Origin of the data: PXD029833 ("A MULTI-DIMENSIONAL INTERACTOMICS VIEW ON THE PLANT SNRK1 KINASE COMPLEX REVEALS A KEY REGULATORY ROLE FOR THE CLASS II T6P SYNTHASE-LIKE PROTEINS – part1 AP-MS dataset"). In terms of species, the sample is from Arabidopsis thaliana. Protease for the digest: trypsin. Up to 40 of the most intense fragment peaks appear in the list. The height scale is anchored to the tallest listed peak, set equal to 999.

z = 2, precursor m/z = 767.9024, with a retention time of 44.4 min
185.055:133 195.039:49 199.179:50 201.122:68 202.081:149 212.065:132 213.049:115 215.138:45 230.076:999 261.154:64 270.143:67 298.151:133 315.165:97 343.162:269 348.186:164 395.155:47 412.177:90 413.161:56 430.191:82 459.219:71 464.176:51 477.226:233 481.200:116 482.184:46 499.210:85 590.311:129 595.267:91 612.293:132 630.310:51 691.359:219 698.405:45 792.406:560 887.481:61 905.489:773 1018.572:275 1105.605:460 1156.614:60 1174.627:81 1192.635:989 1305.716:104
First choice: DNISSIITTIESNK
Probability: 99%
Alternative assignments: none in contention
Precursor mass error: +1.1 ppm; Share of listed intensity explained: 88%; Bond coverage: 11 of 13; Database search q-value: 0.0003; From protein: Eukaryotic translation initiation factor 3 subunit M (F14P3.15, Q8W4A0); Protein positions: 382-395; Precursor neutral mass: 1533.790 Da
Identified fragments:
| m/z | ion |
|---|---|
| 201.122 | int(IS) |
| 202.081 | a2 |
| 212.065 | b2-H2O |
| 213.049 | b2-NH3 |
| 215.138 | int(IT) |
| 230.076 | b2 |
| 261.154 | y2 |
| 315.165 | a3 |
| 343.162 | b3 |
| 348.186 | y3 |
| 412.177 | b4-H2O |
| 413.161 | b4-NH3 |
| 430.191 | b4 |
| 459.219 | y4-H2O |
| 477.226 | y4 |
| 499.210 | b5-H2O |
| 590.311 | y5 |
| 612.293 | b6-H2O |
| 630.310 | b6 |
| 691.359 | y6 |
| 792.406 | y7 |
| 887.481 | y8-H2O |
| 905.489 | y8 |
| 1018.572 | y9 |
| 1105.605 | y10 |
| 1174.627 | y11-H2O |
| 1192.635 | y11 |
| 1305.716 | y12 |